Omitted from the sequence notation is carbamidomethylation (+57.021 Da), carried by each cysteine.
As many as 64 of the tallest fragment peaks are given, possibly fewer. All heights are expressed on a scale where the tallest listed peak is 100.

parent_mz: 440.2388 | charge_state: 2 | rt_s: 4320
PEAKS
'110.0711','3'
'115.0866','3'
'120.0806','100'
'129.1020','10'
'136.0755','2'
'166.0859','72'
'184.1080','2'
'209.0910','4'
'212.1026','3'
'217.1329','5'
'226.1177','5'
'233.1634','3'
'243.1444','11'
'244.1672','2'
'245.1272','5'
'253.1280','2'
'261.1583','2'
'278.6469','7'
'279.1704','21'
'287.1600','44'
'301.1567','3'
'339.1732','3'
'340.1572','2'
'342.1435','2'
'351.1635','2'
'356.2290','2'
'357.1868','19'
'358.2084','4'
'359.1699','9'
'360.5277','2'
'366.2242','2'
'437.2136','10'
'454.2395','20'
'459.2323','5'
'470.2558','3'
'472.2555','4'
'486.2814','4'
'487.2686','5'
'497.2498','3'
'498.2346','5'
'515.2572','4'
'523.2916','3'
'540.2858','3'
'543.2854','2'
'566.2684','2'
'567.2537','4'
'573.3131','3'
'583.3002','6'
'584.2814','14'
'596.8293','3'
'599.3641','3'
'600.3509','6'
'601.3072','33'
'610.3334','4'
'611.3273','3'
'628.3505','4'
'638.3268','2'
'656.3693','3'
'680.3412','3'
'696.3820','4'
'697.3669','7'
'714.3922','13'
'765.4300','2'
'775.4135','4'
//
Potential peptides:
1) NKNPFLF (99%)
Mods: none
Molecular formula: C43H62N10O10
Theoretical neutral mass: 878.4650 Da
Mass error: -2.3 ppm
Share of listed intensity explained: 70%
Cleavages seen: 6 of 6
Specificity: one end was not made by the enzyme
Residues whose order the peaks leave open: none
Identified fragments:
- 120.0806: F immonium
- 166.0859: y1+
- 184.1080: int(NP-CO)
- 212.1026: int(NP)
- 217.1329: int(PF-CO)
- 226.1177: b2-NH3+
- 243.1444: b2+
- 245.1272: int(PF)
- 261.1583: y2-H2O+
- 279.1704: y2+
- 301.1567: b5++
- 339.1732: b3-H2O+
- 340.1572: b3-NH3+
- 357.1868: b3+
- 359.1699: int(NPF)
- 437.2136: b4-NH3+
- 454.2395: b4+
- 472.2555: int(NPFL)
- 487.2686: int(KNPF)
- 523.2916: y4+
- 573.3131: a5+
- 583.3002: b5-H2O+
- 584.2814: b5-NH3+
- 601.3072: b5+
- 696.3820: b6-H2O+
- 697.3669: b6-NH3+
- 714.3922: b6+
- 765.4300: y6+

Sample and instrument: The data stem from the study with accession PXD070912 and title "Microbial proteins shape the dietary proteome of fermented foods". Conditions of this sample: material: tempeh; extract: SDS lysate, S-Trap tryptic peptides. Protease: trypsin. Acquired on Orbitrap Exploris 480 with HCD.